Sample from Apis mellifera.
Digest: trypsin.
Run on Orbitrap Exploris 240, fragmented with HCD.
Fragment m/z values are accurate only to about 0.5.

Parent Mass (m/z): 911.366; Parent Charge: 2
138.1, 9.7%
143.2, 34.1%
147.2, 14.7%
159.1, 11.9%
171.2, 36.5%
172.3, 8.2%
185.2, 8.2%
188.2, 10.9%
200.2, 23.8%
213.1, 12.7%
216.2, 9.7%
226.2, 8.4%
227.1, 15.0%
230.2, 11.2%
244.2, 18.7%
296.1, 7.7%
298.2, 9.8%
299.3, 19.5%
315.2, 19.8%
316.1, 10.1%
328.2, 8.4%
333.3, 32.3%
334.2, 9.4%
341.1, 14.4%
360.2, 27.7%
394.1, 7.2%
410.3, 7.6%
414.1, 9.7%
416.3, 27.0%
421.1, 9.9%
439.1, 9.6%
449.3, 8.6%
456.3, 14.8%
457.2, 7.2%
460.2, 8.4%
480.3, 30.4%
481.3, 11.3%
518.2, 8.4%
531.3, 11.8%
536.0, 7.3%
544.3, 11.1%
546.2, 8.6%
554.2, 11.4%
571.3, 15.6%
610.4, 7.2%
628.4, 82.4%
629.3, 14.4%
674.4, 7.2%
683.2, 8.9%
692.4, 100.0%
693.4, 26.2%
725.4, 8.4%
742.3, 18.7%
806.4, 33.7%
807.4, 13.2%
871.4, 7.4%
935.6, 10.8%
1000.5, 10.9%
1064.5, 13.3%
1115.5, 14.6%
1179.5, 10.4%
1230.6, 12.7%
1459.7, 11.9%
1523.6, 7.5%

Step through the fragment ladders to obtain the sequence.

Precursor (2+) at m/z 911.366: neutral mass 1820.717 Da.

y ladder as read from the C-terminus, with water plus a proton (19.018) as the base:
y1 147.2: +128.2 = K/Q
y2 333.3: +186.1 = W
y3 480.3: +147.0 = maybe F, or M(+15.99)
y5 692.4: +212.1 = maybe D + P, or L/I + V; order not shown
y6 806.4: +114.0 = N
y7 935.6: +129.2 = E
y8 1064.5: +128.9 = E
y9 1179.5: +115.0 = D
y(n) 1523.6: +344.1 = an open gap
Whole peptide (MH+) minus the last y ion: 298.1 = an open gap

Here is the b series, read from the N-terminus and starting from a proton (1.007):
b2 171.2: +170.2 = maybe A + V, or G + L/I; order not shown
b3 299.3: +128.1 = K/Q
b4 414.1: +114.8 = D

From b 414.1, y 1179.5 and the neutral mass: 229.1 = maybe D + N, or K/Q + T; order not shown

Result: <gap 170.2>(K/Q)D<gap 229.1>DEEN<gap 212.1><gap 147.0>W(K/Q), incomplete where a mass is shown.

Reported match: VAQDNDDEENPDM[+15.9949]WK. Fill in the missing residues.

170.2 Da is VA, whose residues add up to 170.106.
229.1 Da is ND, whose residues add up to 229.070.
212.1 Da is PD, whose residues add up to 212.080.
147.0 Da is M[+15.9949], whose residues add up to 147.035.
The peptide's calculated mass is 1820.716 Da.

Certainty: confident, 99%
Identified fragments: a2 = 143.2, y1 = 147.2, immonium W = 159.1, b2 = 171.2, b3 = 299.3, y2-H2O = 315.2, y2 = 333.3, b4 = 414.1, y3 = 480.3, y3+i = 481.3, y5-H2O = 674.4, y5 = 692.4, y5+i = 693.4, y6 = 806.4, y6+i = 807.4, y7 = 935.6, y8 = 1064.5, y9 = 1179.5, y12 = 1523.6